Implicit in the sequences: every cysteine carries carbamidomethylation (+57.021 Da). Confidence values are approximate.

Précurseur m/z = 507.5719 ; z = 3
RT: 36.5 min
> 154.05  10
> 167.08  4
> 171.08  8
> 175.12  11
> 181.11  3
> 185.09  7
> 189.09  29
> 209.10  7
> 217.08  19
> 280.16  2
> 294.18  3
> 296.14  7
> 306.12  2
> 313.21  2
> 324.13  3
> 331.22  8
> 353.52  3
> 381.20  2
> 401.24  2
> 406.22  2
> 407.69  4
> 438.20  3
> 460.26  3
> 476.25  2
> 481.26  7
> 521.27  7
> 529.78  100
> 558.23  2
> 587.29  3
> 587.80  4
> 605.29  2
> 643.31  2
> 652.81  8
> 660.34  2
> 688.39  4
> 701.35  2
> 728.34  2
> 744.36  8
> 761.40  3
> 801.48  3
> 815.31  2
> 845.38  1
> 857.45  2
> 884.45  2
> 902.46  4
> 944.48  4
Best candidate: SEMDPSITAEERR
Certainty: 99%
Modified residues: none | Backbone bonds with an ion: 9 of 12 | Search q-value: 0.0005 | Protein: Complement C5 isoform X1 (c5, A0A1S3PRG9) | Location: 1552-1564 | Protein's organism: Salmo salar | Observed mass: 1519.694 Da
Peak annotations: y1 at 175.12, y2 at 331.22, y3 at 460.26, y5 at 660.34, y6 at 761.40, y8++ at 481.26, y9++ at 529.78, y10++ at 587.29, y11++ at 652.81, b2 at 217.08, y2-H2O at 313.21, y5-NH3 at 643.31, y6-NH3 at 744.36, y7-NH3 at 857.45, y8-NH3 at 944.48, y9-NH3++ at 521.27, a2 at 189.09, int. PS-H2O at 167.08, int. PS at 185.09, y10++ M+1 at 587.80

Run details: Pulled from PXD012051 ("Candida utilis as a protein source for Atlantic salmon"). The sample was prepared from Salmo salar. Recorded for this sample: material: blood plasma. The protease here was trypsin. What were the spectra measured on? Q Exactive.